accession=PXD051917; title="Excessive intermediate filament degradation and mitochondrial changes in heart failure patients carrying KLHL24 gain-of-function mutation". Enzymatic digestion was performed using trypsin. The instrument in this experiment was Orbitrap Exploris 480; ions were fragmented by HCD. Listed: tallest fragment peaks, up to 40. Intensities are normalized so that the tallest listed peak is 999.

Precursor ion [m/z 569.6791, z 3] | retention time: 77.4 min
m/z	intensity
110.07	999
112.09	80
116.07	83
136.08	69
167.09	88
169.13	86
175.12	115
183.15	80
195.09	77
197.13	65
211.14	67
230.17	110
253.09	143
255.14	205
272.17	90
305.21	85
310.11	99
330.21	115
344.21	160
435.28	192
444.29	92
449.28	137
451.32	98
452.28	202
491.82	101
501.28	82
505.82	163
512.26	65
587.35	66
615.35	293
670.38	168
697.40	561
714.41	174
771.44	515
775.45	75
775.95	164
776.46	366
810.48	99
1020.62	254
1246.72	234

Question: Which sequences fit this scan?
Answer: (+304.21)-RPEPIIPVTQPR
Assignment confidence: 0.99

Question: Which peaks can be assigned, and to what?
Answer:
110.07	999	unassigned
112.09	80	imm(R-NH3)
116.07	83	unassigned
136.08	69	unassigned
167.09	88	unassigned
169.13	86	unassigned
175.12	115	y1
183.15	80	unassigned
195.09	77	unassigned
197.13	65	unassigned
211.14	67	unassigned
230.17	110	unassigned
253.09	143	unassigned
255.14	205	y2-NH3
272.17	90	y2
305.21	85	whole tag
310.11	99	unassigned
330.21	115	unassigned
344.21	160	b3++
435.28	192	unassigned
444.29	92	unassigned
449.28	137	b5++
451.32	98	unassigned
452.28	202	unassigned
491.82	101	unassigned
501.28	82	y4
505.82	163	b6++
512.26	65	unassigned
587.35	66	unassigned
615.35	293	y11-NH3++
670.38	168	b3-NH3
697.40	561	y6
714.41	174	unassigned
771.44	515	unassigned
775.45	75	unassigned
775.95	164	unassigned
776.46	366	unassigned
810.48	99	y7
1020.62	254	y9
1246.72	234	y11